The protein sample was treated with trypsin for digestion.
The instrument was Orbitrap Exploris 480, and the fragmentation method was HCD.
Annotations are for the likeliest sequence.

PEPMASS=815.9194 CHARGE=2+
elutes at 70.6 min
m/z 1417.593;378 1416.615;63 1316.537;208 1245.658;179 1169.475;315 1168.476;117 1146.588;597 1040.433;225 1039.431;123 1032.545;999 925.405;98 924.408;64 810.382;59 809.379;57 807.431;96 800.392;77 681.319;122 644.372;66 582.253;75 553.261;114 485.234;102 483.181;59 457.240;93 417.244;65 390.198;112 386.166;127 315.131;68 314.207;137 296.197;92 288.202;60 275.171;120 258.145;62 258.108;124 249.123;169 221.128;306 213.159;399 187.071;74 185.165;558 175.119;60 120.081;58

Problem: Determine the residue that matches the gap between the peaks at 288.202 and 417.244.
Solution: The gap comes to 129.042. The residue that fits is glutamate (E), residue mass 129.043.

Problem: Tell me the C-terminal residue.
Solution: Arginine, written R.

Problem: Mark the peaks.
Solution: 175.119: y1, 288.202: y2, 417.244: y3, 644.372: y5, 807.431: y6, 1032.545: y8, 1146.588: y9, 1245.658: y10, 315.131: b4, 386.166: b5, 485.234: b6, 582.253: b7-NH3, 457.240: a6, 258.108: internal-AGE

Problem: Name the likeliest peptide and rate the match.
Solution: GAGEAVNPQYQVEIR (90%)
Probably co-isolated: LVTFEDDQGAYDQK (2+), giving 213.159: b2, 275.171: y2, 314.207: b3, 390.198: y3, 553.261: y4, 681.319: y6, 809.379: y7, 924.408: y8, 1039.431: y9, 1168.476: y10